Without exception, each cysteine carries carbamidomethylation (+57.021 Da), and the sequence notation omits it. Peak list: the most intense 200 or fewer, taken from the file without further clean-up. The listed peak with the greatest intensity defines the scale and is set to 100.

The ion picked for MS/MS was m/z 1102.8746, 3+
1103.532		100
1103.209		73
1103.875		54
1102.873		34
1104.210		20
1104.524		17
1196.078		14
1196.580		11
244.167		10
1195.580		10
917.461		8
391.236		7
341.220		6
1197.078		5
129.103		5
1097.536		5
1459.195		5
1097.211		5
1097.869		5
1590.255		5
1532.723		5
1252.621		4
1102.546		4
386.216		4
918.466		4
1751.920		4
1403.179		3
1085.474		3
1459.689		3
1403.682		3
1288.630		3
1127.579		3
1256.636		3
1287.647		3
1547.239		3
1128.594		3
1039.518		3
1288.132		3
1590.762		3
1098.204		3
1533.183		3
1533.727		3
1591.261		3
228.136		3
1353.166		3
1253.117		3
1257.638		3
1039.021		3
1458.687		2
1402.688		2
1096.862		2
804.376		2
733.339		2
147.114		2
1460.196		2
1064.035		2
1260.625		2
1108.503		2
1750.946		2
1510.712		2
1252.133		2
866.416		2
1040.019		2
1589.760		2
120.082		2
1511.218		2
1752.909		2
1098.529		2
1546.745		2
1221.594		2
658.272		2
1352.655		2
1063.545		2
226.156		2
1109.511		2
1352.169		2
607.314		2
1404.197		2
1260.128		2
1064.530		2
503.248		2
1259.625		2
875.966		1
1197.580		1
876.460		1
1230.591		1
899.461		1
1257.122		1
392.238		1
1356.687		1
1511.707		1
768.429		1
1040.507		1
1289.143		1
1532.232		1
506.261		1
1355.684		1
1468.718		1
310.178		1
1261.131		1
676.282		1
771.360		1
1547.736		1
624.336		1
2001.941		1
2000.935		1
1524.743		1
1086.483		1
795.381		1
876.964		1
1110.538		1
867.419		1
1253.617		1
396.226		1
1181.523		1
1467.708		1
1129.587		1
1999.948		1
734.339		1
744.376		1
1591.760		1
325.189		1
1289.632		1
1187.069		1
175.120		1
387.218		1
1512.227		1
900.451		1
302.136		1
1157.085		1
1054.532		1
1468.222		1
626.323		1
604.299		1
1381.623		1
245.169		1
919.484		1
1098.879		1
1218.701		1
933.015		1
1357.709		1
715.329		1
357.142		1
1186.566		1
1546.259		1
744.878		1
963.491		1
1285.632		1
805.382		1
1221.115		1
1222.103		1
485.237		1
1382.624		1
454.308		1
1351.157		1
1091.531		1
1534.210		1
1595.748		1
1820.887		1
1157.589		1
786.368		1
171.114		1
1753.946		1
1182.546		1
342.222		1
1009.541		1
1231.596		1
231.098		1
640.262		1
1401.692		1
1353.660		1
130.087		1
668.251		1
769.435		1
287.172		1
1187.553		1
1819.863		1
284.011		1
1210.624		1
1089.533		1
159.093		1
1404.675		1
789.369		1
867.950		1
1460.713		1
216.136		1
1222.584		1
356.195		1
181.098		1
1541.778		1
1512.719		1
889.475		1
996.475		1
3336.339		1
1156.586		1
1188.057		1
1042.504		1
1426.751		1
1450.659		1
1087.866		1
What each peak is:
y1	147.114
y2	244.167
y3	391.236
y4	506.261
y5	607.314
y7	795.381
y8	866.416
y10	1181.523
y12	1381.623
y16	1819.863
y18^2+	1039.021
y21^2+	1195.580
y22^2+	1252.133
y23^2+	1287.647
y24^2+	1352.169
y25^2+	1402.688
y27^2+	1510.712
y28^2+	1546.259
y29^2+	1589.760
b2	216.136
b3	287.172
b5	503.248
b6	604.299
b7	733.339
b8	804.376
b9	917.461
b12	1230.591
b14^2+	744.376
b18^2+	963.491
b20^2+	1063.545
b21^2+	1156.586
b22^2+	1221.115
b23^2+	1256.636
b27^2+	1458.687
b28^2+	1532.232
y1-H2O	129.103
y1-NH3	130.087
y2-H2O	226.156
y21-H2O^2+	1186.566
y21-NH3^2+	1187.069
b4-H2O	356.195
b5-H2O	485.237
b7-H2O	715.329
b8-H2O	786.368
b9-H2O	899.461
b9-NH3	900.451
b20-H2O^2+	1054.532
a9	889.475
p-H2O^3+	1096.862
p-NH3^3+	1097.211
p^3+	1102.873
int. ET	231.098
int. TEA	302.136
immonium F	120.082
immonium W	159.093
y2 isotope	245.169
y3 isotope	392.238
b7 isotope	734.339
b14^2+ isotope	744.878
b8 isotope	805.382
y8 isotope	867.419
b9 isotope	918.466
y18^2+ isotope	1039.518
y18^2+ 2nd isotope	1040.019
p-NH3^3+ isotope	1097.536
p-NH3^3+ 2nd isotope	1097.869
p-NH3^3+ 3rd isotope	1098.204
p^3+ isotope	1103.209
b21^2+ isotope	1157.085
b21^2+ 2nd isotope	1157.589
y21^2+ isotope	1196.078
y21^2+ 2nd isotope	1196.580
y21^2+ 3rd isotope	1197.078
b12 isotope	1231.596
y12 isotope	1382.624
y25^2+ isotope	1403.179
y25^2+ 2nd isotope	1403.682
b27^2+ isotope	1459.195
b27^2+ 2nd isotope	1459.689
b27^2+ 3rd isotope	1460.196
y27^2+ isotope	1511.218
y27^2+ 2nd isotope	1511.707
b28^2+ isotope	1532.723
y29^2+ isotope	1590.255
y29^2+ 2nd isotope	1590.762
y29^2+ 3rd isotope	1591.261
Assignment: KSASETEALPSETRPLVEAEWEAGMTDFPK
Probability: 99%
Mods: none | Backbone bonds with an ion: 20 of 29 | Protein match: Probable methyltransferase-like protein 25 (METTL25, Q8N6Q8) | Precursor neutral mass: 3305.602 Da

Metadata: Organism(s): Homo sapiens. Peptides were produced with trypsin as the protease. Note that fragmentation was by HCD.